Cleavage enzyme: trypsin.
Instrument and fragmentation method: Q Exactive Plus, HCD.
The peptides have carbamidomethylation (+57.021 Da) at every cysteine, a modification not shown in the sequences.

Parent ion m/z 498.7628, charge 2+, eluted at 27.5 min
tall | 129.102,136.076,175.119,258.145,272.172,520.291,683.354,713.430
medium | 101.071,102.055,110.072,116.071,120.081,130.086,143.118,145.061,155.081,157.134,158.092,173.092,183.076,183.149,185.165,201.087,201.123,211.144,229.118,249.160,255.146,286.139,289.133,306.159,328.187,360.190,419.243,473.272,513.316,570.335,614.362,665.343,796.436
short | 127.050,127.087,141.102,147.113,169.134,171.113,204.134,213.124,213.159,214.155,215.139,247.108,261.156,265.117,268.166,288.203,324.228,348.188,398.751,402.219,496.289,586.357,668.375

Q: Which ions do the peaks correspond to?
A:
  175.119 y1+
  306.159 y2+
  419.243 y3+
  520.291 y4+
  683.354 y5+
  796.436 y6+
  201.087 b2+
  158.092 y1-NH3+
  289.133 y2-NH3+
  402.219 y3-NH3+
  665.343 y5-H2O+
  183.076 b2-H2O+
  102.055 a1+
  173.092 a2+
  136.076 immonium Y

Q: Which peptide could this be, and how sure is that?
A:
- EALYTLMR	99%

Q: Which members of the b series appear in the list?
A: b2.

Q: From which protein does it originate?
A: Cobyric acid synthase (A1332_05950, A0A177MKM6, Methylomonas methanica), residues 163 to 170 (other genes whose proteins hold it: 3).

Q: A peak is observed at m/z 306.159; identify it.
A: m/z: 306.159 | Ion: y2+ | Description: the last 2 residues (MR), charge 1+

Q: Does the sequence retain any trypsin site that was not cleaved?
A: No missed sites.